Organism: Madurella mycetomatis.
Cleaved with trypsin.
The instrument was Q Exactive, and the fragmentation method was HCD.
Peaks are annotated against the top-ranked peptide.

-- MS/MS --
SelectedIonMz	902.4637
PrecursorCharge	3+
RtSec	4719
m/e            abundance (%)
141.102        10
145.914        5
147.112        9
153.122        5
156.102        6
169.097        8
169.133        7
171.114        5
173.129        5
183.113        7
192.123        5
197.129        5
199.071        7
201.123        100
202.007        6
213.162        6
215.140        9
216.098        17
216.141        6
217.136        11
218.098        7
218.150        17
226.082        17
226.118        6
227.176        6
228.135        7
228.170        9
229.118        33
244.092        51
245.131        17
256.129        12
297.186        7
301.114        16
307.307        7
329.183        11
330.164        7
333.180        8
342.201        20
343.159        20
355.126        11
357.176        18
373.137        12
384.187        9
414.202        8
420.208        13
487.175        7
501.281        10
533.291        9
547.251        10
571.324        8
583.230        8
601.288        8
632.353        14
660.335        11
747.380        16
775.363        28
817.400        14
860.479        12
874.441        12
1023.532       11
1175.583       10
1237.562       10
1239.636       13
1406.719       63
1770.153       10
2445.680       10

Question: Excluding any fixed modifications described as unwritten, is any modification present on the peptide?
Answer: None.

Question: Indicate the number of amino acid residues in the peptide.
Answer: 25 amino acid residues.

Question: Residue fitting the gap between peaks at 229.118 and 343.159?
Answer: The gap is 114.041, which matches asparagine (N), residue mass 114.043.

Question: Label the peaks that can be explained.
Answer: 147.112: y1 | 218.150: y2 | 333.180: y3 | 420.208: y4 | 533.291: y5 | 632.353: y6 | 747.380: y7 | 860.479: y8 | 1023.532: y9 | 1406.719: y13 | 229.118: b2 | 343.159: b3 | 874.441: y16-NH3++ | 583.230: b6-NH3 | 201.123: a2 | 244.092: GAD internal | 256.129: PAS internal | 301.114: NEG internal | 342.201: DII internal | 357.176: INE internal | 373.137: EGAD internal | 384.187: PASQ internal | 547.251: PASQY internal | 660.335: PASQYL internal

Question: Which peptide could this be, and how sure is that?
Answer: DINEGADIIMVKPASQYLDVISDAK
Confidence: 0.99

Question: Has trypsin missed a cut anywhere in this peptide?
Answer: None present.

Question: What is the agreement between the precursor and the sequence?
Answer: The mass error is +2.3 ppm, as the calculated m/z is 902.4616.

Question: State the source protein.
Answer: Delta-aminolevulinic acid dehydratase (MMYC01_203236, A0A175W8J1), residues 294 to 318.